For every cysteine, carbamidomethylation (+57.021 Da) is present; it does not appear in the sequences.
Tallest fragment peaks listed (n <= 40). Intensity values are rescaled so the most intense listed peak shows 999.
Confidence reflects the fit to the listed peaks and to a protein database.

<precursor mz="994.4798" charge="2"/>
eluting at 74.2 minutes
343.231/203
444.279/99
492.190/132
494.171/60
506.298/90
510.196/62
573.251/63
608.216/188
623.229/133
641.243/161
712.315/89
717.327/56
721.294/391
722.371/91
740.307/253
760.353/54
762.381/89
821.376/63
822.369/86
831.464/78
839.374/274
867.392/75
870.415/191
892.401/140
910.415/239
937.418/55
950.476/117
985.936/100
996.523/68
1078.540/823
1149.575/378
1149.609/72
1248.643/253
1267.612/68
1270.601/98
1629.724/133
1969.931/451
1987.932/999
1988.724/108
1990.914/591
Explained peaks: y3+ at 343.23, y4+ at 506.30, y6+ at 722.37, y8+ at 950.48, y10+ at 1078.54, y11+ at 1149.58, y12+ at 1248.64, y16++ at 870.42, b4+ at 510.20, b5+ at 641.24, b6+ at 740.31, b7+ at 839.37, b8+ at 910.42, b4-H2O+ at 492.19, b5-H2O+ at 623.23, b7-H2O+ at 821.38, b8-H2O+ at 892.40, a6+ at 712.32, p+ at 1987.93
Candidate: TFTCMVVAGADISEYPVK 99%
Modified residues: only the fixed ones
Formula: C88H138N20O28S2
Calculated monoisotopic mass: 1986.9431 Da
Share of listed intensity explained: 61%
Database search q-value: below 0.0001
Measured neutral mass: 1986.945 Da

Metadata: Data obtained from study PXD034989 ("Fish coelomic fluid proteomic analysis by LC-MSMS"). The peptides come from proteins digested with trypsin. The instrument in this experiment was timsTOF Pro.